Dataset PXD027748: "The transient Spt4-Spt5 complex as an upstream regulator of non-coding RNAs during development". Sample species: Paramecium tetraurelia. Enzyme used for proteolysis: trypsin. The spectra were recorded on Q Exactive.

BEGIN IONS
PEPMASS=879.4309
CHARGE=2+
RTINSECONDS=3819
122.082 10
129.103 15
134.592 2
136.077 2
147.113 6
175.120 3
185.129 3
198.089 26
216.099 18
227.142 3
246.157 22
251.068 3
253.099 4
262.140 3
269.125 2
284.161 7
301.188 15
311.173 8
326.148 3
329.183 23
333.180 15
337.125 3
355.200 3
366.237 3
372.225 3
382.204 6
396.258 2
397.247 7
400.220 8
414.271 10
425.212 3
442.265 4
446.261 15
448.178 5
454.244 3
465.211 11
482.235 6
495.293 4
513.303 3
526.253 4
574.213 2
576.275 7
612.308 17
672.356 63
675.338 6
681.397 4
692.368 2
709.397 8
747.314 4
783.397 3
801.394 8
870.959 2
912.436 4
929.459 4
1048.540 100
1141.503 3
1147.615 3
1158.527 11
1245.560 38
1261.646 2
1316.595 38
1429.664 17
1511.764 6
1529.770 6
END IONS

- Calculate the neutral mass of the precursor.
  (m/z − 1.00728) × 2 = 1756.847 Da.

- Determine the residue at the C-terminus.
  Lysine (K)

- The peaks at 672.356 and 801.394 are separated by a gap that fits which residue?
  Observed difference: 129.038. Matching residue: glutamate (E). Residue mass: 129.043.

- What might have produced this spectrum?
  GSALLASNDQEPELGEK, confident

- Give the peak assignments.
  147.113 → y1
333.180 → y3
446.261 → y4
672.356 → y6
801.394 → y7
929.459 → y8
1158.527 → y10
1245.560 → y11
1316.595 → y12
216.099 → b3
329.183 → b4
442.265 → b5
513.303 → b6
129.103 → y1-H2O
783.397 → y7-H2O
912.436 → y8-NH3
1141.503 → y10-NH3
198.089 → b3-H2O
311.173 → b4-H2O
495.293 → b6-H2O
301.188 → a4
414.271 → a5
185.129 → internal-AL
526.253 → internal-PELGE
Likely co-fragmented peptide: KVGPNNVPYIVTNDAR [z=2] - y1 175.120, y2 246.157, y5 576.275, y6 675.338, b7 709.397, y9 1048.540, y10 1147.615, y11 1261.646, y14 1529.770